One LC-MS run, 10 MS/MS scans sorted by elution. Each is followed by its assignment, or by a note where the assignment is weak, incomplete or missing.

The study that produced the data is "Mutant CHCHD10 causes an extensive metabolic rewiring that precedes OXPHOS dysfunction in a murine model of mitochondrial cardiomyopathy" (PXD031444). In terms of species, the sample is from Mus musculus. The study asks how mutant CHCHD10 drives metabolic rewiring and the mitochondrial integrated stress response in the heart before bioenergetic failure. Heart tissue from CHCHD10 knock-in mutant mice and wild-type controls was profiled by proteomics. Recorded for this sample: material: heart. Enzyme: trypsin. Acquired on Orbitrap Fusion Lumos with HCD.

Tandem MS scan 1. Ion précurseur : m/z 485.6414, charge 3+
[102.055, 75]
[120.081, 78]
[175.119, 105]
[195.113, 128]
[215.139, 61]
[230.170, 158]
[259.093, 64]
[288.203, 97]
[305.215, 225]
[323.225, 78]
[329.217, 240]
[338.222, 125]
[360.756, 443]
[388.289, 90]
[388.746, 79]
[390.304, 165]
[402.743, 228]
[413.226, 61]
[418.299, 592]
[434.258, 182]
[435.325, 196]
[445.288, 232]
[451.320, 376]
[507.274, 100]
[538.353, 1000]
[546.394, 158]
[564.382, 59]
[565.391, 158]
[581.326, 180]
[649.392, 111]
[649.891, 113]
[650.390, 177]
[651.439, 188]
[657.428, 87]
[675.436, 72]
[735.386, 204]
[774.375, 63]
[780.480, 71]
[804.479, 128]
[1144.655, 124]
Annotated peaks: 538.353 y2, 451.320 y1, 329.217 b3-H2O^2, 402.743 b4^2, 305.215 tag ion, 651.439 y3, 546.394 b2, 804.479 b4, 338.222 b3^2, 657.428 b3-H2O, 102.055 imm(E), 675.436 b3, 780.480 y4
Peptide matches:
#1 LK(+304.21)EEISK(+304.21) - firm

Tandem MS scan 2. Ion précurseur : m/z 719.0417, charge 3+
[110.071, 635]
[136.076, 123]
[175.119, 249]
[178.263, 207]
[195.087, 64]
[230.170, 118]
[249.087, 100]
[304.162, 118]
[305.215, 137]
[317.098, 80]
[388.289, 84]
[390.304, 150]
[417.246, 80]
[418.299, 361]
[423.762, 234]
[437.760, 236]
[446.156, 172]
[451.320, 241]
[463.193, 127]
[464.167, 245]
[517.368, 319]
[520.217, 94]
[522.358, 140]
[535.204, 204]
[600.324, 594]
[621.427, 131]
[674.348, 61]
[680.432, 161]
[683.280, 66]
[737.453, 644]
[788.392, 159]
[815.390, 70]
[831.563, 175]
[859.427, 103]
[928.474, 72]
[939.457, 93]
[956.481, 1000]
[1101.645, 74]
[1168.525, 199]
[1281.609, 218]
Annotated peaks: 956.481 y8, 737.453 b4, 110.071 imm(H), 600.324 b8^2, 418.299 b1, 517.368 b2, 175.119 y1, 437.760 b5^2, 1281.609 y11, 1168.525 y10, 680.432 b3, 788.392 y6, 390.304 a1, 305.215 tag ion, 463.193 int(HLD(-18.01)D), 136.076 imm(Y), 304.162 y2, 859.427 y7, 939.457 y8-NH3, 417.246 y3, 195.087 int(GH), 674.348 y5
Peptide matches:
#1 (+304.21)-IVYGHLD(-18.01)DPANQEIER - tentative
#2 (+304.21)-IVYGHLDD(-18.01)PANQEIER - tentative

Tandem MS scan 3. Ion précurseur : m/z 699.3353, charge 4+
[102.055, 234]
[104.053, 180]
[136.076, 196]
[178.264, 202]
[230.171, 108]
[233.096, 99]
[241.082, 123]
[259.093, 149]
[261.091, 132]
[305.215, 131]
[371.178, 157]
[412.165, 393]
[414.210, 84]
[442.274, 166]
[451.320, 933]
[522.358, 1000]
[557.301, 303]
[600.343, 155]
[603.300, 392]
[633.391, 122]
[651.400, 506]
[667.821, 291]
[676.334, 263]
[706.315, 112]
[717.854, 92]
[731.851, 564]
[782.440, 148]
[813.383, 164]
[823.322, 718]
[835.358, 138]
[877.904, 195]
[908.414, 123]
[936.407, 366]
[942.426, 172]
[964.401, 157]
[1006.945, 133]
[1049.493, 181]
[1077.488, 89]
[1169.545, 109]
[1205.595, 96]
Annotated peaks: 522.358 y2, 451.320 y1, 823.322 b4, 731.851 b9^2, 651.400 y3, 412.165 b4^2, 603.300 b7^2, 936.407 b5, 557.301 b2, 667.821 b8^2, 102.055 imm(E), 136.076 imm(Y), 877.904 b11^2, 1049.493 b6, 104.053 imm(M), 942.426 b12^2, 442.274 b1, 813.383 b10^2, 259.093 int(EE), 782.440 y4, 1006.945 b13^2, 261.091 int(EM), 305.215 tag ion, 241.082 int(EE-H2O), 908.414 a5, 633.391 y3-H2O, 233.096 int(EM-CO), 1205.595 b7, 414.210 int(REQ)
Peptide matches:
#1 (+304.21)-HDC(+47.98)DLLREQYEEEMEAK(+304.21) - good

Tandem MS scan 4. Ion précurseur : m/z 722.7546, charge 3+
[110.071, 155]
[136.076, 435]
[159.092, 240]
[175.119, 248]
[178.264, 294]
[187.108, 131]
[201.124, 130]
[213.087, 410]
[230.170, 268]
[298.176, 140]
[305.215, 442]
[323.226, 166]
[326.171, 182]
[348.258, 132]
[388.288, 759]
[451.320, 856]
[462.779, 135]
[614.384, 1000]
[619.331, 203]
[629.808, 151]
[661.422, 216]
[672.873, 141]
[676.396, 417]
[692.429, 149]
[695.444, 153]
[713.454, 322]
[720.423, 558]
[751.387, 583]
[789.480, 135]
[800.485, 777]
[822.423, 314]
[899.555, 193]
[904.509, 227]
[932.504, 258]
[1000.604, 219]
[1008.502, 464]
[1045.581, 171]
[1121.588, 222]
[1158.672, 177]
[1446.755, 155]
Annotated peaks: 614.384 y2, 451.320 y1, 800.485 y4, 305.215 tag ion, 136.076 imm(Y), 676.396 int(GGEK(+304.21)), 713.454 y3, 1000.604 y6, 661.422 int(K(+304.21)ID), 899.555 y5, 695.444 y3-H2O
Peptide matches:
#1 YGGEK(+304.21)IDVTVSVYK(+304.21) - good

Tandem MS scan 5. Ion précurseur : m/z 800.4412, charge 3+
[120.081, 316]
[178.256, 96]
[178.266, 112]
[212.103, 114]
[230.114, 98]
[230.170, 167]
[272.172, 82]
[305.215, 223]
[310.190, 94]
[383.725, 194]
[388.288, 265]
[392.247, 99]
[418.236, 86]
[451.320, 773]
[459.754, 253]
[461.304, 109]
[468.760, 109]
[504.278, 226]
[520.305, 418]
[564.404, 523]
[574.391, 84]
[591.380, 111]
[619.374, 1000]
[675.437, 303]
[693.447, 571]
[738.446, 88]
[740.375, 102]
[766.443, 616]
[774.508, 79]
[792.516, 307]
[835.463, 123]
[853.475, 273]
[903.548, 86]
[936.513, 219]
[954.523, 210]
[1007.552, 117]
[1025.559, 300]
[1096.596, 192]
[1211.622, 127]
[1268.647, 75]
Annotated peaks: 619.374 b3, 451.320 y1, 766.443 b4, 693.447 y3, 564.404 y2, 520.305 b2, 120.081 imm(F), 792.516 y4, 675.437 y3-H2O, 1025.559 b7, 853.475 b5, 305.215 tag ion, 936.513 b6-H2O, 954.523 b6, 1096.596 b8, 1211.622 b9, 835.463 b5-H2O, 1007.552 b7-H2O, 212.103 int(QT(-18.01)), 591.380 a3, 392.247 b1, 738.446 a4, 903.548 y5-NH3, 774.508 y4-H2O, 1268.647 b10
Peptide matches:
#1 (+304.21)-SQVFSTAADGQT(-18.01)QVEIK(+304.21) - good

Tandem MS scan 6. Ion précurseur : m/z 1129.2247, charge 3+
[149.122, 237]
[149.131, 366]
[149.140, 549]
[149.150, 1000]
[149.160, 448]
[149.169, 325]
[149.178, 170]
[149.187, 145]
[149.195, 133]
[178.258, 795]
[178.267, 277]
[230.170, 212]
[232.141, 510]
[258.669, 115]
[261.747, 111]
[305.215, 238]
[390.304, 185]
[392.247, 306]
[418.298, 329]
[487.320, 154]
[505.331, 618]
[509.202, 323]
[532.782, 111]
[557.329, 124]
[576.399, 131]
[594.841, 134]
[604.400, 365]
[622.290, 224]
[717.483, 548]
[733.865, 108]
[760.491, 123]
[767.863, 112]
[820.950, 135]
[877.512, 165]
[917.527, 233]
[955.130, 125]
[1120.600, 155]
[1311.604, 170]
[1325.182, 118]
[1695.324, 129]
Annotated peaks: 505.331 b2, 717.483 b4, 232.141 y2, 604.400 b3, 418.298 b1, 305.215 tag ion, 390.304 a1, 877.512 b5, 1120.600 b7, 487.320 b2-H2O, 576.399 a3
Peptide matches:
#1 (+304.21)-LSVLC(+57.02)QDNYLTQDSEEM(+15.99)VC(+57.02)K(+304.21)DGR picked at isotope +1 - good

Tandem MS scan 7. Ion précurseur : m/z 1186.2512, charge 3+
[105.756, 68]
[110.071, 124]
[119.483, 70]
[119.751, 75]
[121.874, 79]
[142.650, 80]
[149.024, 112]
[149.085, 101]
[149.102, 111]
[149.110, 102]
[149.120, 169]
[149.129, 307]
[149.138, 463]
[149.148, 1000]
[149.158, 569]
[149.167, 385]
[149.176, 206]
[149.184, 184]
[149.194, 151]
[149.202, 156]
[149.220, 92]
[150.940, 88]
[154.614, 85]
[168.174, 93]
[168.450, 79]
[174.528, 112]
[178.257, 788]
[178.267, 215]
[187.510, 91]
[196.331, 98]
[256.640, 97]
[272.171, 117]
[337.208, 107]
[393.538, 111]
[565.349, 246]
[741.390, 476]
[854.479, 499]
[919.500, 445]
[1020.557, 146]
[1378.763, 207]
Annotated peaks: 854.479 b5, 741.390 b4, 919.500 y8, 565.349 y5, 1020.557 y9, 110.071 imm(H), 272.171 y2
Peptide matches:
#1 (+304.21)-FSMAIPSHEDSGSGEPTGSPFLTPEQPPVPR picked at isotope +1 - tentative

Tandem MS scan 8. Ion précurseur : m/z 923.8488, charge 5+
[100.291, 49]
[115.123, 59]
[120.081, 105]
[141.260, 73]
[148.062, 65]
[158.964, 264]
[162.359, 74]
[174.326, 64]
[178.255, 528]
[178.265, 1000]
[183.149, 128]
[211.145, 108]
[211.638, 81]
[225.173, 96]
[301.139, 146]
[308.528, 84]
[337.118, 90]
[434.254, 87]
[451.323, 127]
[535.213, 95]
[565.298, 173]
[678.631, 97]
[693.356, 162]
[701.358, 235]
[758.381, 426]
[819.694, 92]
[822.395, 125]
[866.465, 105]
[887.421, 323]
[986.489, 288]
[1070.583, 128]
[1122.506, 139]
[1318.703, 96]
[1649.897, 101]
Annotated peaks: 758.381 y7, 887.421 y8, 986.489 y9, 701.358 y6, 565.298 b2, 693.356 b3, 1122.506 b7, 822.395 b4, 120.081 imm(F), 434.254 b1
Peptide matches:
#1 (+304.21)-EMQENDASM(+15.99)QNVVFDYLHATAFQGTPLAQAVEGPSENVR picked at isotope +1 - tentative
#2 (+304.21)-EMQENDASMQNVVFDYLH(+15.99)ATAFQGTPLAQAVEGPSENVR picked at isotope +1 - speculative
#3 (+304.21)-EMQENDASMQNVVFDYLHATAFQGTP(+15.99)LAQAVEGPSENVR picked at isotope +1 - speculative

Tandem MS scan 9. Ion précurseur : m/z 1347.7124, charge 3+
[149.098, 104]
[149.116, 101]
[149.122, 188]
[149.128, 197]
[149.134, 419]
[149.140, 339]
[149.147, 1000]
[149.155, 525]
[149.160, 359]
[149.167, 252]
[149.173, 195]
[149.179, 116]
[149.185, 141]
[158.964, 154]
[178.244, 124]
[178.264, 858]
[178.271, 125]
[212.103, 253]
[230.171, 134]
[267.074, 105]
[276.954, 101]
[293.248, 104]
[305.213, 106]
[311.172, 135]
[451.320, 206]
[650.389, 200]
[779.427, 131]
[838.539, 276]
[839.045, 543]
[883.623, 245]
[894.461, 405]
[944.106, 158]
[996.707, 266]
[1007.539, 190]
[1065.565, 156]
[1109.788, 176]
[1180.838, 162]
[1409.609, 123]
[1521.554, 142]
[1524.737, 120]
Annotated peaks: 839.045 y10^2, 894.461 b5, 996.707 y3, 883.623 y2, 451.320 y1, 650.389 b3, 1007.539 b6, 1109.788 y4, 1180.838 y5, 944.106 y12^2, 779.427 b4, 305.213 tag ion
Peptide matches:
#1 (+304.21)-TMLEDLGMDDEGDDDPVPLPN(+0.98)VNAAILK(+304.21)K(+304.21) picked at isotope +2 - tentative
#2 (+304.21)-TMLEDLGMDDEGDDDPVPLPNVN(+0.98)AAILK(+304.21)K(+304.21) picked at isotope +2 - speculative

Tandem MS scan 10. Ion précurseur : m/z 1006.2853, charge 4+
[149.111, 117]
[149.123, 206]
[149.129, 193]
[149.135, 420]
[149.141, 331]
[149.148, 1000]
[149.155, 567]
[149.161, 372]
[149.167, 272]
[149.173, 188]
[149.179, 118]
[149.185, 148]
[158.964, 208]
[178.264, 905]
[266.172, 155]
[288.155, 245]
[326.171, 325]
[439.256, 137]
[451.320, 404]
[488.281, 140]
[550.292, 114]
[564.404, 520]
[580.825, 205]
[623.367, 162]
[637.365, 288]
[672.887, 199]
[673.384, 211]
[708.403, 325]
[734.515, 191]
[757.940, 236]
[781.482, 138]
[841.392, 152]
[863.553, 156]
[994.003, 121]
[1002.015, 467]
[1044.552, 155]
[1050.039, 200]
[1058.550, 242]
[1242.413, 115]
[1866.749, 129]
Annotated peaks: 564.404 y2, 1002.015 b17^2, 451.320 y1, 326.171 int(DLP), 708.403 b11^2, 637.365 b9^2, 1058.550 b18^2, 757.940 b12^2, 673.384 b10^2 isotope, 580.825 b8^2, 1050.039 b18-NH3^2, 672.887 b10^2, 734.515 y4, 863.553 y5, 488.281 b6^2, 781.482 b4, 439.256 int(DLPL)
Peptide matches:
#1 (+304.21)-YLLSHGANIAAVNSDGDLPLDLAESDAMEGLLK(+304.21) picked at isotope +1 - good